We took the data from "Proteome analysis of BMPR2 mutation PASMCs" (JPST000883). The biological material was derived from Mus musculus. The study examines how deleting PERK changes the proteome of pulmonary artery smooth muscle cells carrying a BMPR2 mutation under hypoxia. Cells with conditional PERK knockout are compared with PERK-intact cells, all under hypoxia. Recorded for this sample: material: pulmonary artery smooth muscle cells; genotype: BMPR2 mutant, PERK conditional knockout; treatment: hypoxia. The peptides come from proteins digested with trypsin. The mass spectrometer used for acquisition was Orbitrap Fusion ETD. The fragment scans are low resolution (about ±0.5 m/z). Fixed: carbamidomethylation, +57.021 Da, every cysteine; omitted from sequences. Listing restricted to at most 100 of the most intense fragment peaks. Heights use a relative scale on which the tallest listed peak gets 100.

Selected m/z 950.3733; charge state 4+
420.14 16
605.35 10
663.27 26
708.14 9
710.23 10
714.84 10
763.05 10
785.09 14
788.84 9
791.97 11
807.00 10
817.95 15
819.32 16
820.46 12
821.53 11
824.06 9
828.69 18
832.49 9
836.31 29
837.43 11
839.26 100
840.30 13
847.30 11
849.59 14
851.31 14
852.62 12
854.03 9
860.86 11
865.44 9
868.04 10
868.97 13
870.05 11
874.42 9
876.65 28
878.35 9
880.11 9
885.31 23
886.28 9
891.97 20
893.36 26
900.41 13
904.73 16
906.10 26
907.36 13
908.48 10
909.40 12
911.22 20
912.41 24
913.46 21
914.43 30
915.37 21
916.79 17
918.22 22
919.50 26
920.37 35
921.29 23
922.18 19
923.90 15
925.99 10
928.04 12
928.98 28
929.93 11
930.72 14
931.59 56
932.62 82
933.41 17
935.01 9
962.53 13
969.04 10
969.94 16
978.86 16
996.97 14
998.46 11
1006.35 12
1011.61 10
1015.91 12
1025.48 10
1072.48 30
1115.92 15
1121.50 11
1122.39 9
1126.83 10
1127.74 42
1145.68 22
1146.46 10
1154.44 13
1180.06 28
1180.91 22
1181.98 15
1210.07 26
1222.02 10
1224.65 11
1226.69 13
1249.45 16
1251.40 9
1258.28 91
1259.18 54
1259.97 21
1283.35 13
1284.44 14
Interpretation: CVCGQCQCTEPGAFGETCEKCPTCPDACSSKR isolated at M+1 0.40; alternatively another sequence or form 0.60
Identified fragments: {"420.14": "b3", "605.35": "b5", "839.26": "y22(3+)", "893.36": "b7", "920.37": "y8", "978.86": "y16(2+)", "1145.68": "y19(2+)", "1154.44": "b9", "1258.28": "y22(2+)", "1283.35": "b10", "1284.44": "b10 13C"}